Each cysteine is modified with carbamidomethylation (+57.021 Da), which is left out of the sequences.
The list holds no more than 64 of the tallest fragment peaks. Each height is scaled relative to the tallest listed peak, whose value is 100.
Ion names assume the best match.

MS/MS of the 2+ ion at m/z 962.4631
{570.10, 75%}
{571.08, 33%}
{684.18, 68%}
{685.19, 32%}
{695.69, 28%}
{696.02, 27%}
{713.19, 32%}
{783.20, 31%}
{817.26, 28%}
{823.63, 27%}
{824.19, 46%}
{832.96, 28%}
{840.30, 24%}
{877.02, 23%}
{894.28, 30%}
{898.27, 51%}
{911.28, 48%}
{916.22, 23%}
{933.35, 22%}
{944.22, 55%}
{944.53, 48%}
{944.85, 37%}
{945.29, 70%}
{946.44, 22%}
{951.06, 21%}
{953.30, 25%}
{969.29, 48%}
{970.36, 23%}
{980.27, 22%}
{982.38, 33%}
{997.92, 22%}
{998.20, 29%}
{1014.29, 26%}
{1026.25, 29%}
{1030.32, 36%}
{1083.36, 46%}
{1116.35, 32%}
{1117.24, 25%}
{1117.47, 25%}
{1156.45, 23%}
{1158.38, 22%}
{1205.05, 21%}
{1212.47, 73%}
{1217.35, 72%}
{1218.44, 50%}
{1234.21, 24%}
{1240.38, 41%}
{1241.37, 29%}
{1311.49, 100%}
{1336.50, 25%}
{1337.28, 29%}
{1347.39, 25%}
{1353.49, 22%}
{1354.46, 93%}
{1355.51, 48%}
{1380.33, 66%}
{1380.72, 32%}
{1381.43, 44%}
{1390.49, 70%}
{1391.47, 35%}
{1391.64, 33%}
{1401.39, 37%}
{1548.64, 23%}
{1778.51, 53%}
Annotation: 570.10 = y5+; 571.08 = y5+ M+1; 684.18 = y6+; 685.19 = y6+ M+1; 783.20 = y7+; 898.27 = y8+; 953.30 = parent-H2O++; 969.29 = y9+; 970.36 = y9+ M+1; 1026.25 = b9+; 1116.35 = y10+; 1117.24 = y10+ M+1; 1217.35 = y11+; 1218.44 = y11+ M+1; 1240.38 = b11+; 1241.37 = b11+ M+1; 1336.50 = b12-H2O+; 1354.46 = b12+; 1355.51 = b12+ M+1; 1380.33 = y12+
Candidate peptides:
1. MELGLYTFADVNPNPSR, 99%
Elemental formula: C85H130N22O27S
Monoisotopic mass: 1922.9196 Da
Precursor error: -4.2 ppm
Measured neutral mass: 1922.912 Da
Residues whose order the peaks leave open: M1-L5, P13-R17

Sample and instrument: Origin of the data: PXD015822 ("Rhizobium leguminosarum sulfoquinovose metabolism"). Source species: Rhizobium cf. leguminosarum. The study examines how Rhizobium leguminosarum metabolises sulfoquinovose by comparing whole-cell proteomes of cultures grown with and without sulfoquinovose. Five biological replicates per growth condition were analysed by label-free quantification. Conditions of this sample: material: whole cell lysate; treatment: sulfoquinovose. Enzyme: trypsin. Data were collected with CID fragmentation on LTQ Orbitrap Elite. Expect fragment mass errors of up to 0.5 m/z.